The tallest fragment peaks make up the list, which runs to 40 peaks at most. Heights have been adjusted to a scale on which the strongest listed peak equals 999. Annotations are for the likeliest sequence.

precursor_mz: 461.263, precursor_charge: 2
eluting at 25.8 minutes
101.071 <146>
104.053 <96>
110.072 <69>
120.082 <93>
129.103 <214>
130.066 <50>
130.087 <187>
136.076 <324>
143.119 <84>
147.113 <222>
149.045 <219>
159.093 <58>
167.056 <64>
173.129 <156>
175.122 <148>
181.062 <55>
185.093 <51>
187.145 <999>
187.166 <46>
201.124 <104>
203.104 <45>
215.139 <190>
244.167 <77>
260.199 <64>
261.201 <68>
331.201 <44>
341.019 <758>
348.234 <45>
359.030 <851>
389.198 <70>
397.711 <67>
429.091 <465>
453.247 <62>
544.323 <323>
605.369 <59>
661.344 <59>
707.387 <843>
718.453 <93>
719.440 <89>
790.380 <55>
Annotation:
* 175.122 = y(1)
* 544.323 = y(5)
* 707.387 = y(6)
* 215.139 = b(2)
* 187.145 = a(2)
* 101.071 = immonium Q
* 136.076 = immonium Y
Putative IDs: {"TLYGQALR": "30%", "TLYFIHK": "10%", "none of these": "60%"}
More than one sequence is compatible with the scan.

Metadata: Sample: Saccharomyces cerevisiae. The sample: material: mitochondria; genotype: fmp40 deletion; method: Orbitrap Exploris 480, DDA positive mode. Protein digestion was performed with trypsin. Acquired with HCD fragmentation.